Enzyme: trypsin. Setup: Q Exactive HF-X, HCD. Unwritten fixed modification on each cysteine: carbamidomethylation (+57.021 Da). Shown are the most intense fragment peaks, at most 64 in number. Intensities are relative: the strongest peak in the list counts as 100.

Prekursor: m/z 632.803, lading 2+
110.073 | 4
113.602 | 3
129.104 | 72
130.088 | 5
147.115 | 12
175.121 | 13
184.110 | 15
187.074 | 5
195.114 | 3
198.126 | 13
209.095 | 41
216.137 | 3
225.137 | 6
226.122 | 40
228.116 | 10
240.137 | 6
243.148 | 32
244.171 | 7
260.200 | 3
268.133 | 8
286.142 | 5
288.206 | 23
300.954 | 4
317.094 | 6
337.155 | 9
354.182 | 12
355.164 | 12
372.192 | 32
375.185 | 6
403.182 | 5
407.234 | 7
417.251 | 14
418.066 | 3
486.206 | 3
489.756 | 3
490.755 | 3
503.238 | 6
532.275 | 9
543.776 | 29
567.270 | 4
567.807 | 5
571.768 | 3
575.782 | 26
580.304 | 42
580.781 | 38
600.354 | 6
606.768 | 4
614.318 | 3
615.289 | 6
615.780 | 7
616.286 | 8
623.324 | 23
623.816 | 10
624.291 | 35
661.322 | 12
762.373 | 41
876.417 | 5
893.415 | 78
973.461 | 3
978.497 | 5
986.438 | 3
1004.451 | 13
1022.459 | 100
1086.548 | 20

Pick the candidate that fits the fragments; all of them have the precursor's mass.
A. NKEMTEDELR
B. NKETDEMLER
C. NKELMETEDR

NKEMTEDELR, option A. Matched b and y fragment ions: 12 for A, 7 for B and 6 for C.

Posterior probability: 0.99
Peak labels: 175.121 (y1); 225.137 (b2-H2O); 226.122 (b2-NH3); 243.148 (b2); 288.206 (y2); 354.182 (b3-H2O); 355.164 (b3-NH3); 372.192 (b3); 417.251 (y3); 486.206 (b4-NH3); 503.238 (b4); 532.275 (y4); 567.270 (y9-NH3^2); 575.782 (y9^2); 624.291 (parent-NH3^2); 661.322 (y5); 762.373 (y6); 893.415 (y7); 1004.451 (y8-H2O); 1022.459 (y8)